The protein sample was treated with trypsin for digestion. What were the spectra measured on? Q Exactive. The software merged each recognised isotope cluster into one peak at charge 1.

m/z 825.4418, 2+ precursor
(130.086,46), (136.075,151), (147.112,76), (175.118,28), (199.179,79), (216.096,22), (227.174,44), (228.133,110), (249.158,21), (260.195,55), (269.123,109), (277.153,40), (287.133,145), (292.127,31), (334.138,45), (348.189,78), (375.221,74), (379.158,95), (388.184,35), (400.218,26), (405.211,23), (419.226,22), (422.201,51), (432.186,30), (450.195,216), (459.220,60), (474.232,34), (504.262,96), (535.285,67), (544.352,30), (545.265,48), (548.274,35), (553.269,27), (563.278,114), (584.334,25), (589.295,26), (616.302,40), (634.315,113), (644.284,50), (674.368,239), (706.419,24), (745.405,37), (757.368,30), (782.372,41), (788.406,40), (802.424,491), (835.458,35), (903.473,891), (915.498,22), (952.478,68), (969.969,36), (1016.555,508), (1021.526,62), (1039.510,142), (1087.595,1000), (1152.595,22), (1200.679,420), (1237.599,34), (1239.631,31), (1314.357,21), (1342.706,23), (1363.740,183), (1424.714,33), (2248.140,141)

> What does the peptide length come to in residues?
16 amino acid residues.

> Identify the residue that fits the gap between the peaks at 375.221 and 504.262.
The match is glutamate (E): gap 129.041, residue mass 129.043.

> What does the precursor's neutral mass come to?
1648.869 Da [(m/z − 1.00728) × 2].

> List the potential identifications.
1. ASQYLAITGAGIEDIK (0.99)

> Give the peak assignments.
y1 = 147.112; y2 = 260.195; y3 = 375.221; y4 = 504.262; y6 = 674.368; y7 = 745.405; y8 = 802.424; y9 = 903.473; y10 = 1016.555; y11 = 1087.595; y12 = 1200.679; y13 = 1363.740; b3 = 287.133; b4 = 450.195; b5 = 563.278; b6 = 634.315; y1-NH3 = 130.086; b3-H2O = 269.123; b4-H2O = 432.186; b5-H2O = 545.265; b6-H2O = 616.302; a4 = 422.201; a5 = 535.285; int SQ = 216.096; int YL-CO = 249.158; int YL = 277.153; int QY = 292.127; int YLA = 348.189; int SQY = 379.158; int QYL = 405.211; imm. Y = 136.075

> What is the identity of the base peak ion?
m/z 1087.595 is due to y11, that is, the last 11 residues (AITGAGIEDIK), charge 1+.

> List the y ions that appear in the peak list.
y1, y2, y3, y4, y6, y7, y8, y9, y10, y11, y12 and y13.

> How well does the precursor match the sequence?
Referenced to the computed m/z of 825.4409, the error is +1.1 ppm.